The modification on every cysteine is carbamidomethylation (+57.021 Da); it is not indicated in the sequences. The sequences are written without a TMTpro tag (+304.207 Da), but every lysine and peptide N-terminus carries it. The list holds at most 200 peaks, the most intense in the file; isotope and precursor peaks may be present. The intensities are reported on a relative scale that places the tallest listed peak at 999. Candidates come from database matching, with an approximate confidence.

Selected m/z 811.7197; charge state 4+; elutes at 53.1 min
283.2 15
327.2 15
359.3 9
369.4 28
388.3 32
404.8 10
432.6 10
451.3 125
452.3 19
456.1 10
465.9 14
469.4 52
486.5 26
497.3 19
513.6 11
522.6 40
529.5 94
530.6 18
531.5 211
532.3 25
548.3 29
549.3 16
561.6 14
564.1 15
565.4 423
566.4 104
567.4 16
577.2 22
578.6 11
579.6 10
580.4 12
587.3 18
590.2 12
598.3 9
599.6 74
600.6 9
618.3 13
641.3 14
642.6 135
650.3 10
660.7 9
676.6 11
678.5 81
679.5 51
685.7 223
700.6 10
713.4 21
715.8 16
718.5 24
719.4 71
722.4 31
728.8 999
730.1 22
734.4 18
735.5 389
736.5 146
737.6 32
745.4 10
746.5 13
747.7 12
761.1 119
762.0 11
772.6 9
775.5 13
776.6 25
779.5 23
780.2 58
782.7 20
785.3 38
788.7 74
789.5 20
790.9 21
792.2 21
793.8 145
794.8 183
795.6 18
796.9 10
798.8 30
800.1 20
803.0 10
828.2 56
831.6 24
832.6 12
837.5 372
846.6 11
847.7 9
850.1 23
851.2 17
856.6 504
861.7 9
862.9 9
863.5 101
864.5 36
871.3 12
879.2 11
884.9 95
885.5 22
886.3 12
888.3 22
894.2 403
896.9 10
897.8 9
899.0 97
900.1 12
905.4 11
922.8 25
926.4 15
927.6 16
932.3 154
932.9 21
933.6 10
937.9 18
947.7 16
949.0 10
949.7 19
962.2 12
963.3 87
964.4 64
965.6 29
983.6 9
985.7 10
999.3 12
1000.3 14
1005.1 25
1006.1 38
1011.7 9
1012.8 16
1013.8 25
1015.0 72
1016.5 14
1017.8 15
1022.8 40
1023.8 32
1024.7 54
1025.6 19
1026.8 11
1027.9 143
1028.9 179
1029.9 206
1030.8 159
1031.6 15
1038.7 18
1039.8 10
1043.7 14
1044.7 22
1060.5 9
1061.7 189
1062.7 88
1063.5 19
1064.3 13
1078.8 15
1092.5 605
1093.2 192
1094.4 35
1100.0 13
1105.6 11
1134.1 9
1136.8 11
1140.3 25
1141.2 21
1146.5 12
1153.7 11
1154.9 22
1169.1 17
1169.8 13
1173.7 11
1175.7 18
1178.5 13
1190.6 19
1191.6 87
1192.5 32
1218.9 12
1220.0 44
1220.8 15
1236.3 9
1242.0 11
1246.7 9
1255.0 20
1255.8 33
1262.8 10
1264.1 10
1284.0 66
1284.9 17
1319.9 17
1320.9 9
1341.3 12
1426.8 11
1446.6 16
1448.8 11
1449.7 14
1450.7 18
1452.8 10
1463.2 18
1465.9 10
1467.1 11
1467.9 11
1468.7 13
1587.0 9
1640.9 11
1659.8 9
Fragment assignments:
451.3  y1
565.4  y2
678.5  y3
735.5  y4
863.5  y6
1061.7  y8
531.5  y8^2+
369.4  b1^2+
469.4  b3^2+
1024.7  b4
793.8  b6^2+
899.0  b8^2+
963.3  b9^2+
642.6  b9^3+
1027.9  b10^2+
685.7  b10^3+
1092.5  b11^2+
728.8  b11^3+
761.1  b12^3+
1191.6  b13^2+
794.8  b13^3+
837.5  b15^3+
856.6  b16^3+
932.3  b18^3+
548.3  y2-NH3
718.5  y4-NH3
1044.7  y8-NH3
885.5  y14-H2O^2+
894.2  b17^3+ or y14^2+
452.3  y1 isotope
566.4  y2 isotope
736.5  y4 isotope
864.5  y6 isotope
1025.6  b4 isotope
1062.7  y8 isotope
Call: KAESKEPIEEEPTGAGLNK
Chance of being right: 99%
Modifications: only the fixed ones | Precursor error: -0.2 ppm | Share of listed intensity explained: 62% | Bond coverage: 14 of 18 | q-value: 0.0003 | Measured neutral mass: 3242.850 Da | Residues whose order the peaks leave open: A2-E3, K5-E6, P7-I8, G14-A15

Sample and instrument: The sample derives from Homo sapiens. Sample details: strain: HEK293T; material: cell lysate, soluble fraction after heating; treatment: thermal gradient 42-62 °C (PISA); fraction: 3. Digestion protease: trypsin. Acquisition details: instrument Orbitrap Eclipse, fragmentation CID. Fragment tolerance: 0.5 m/z.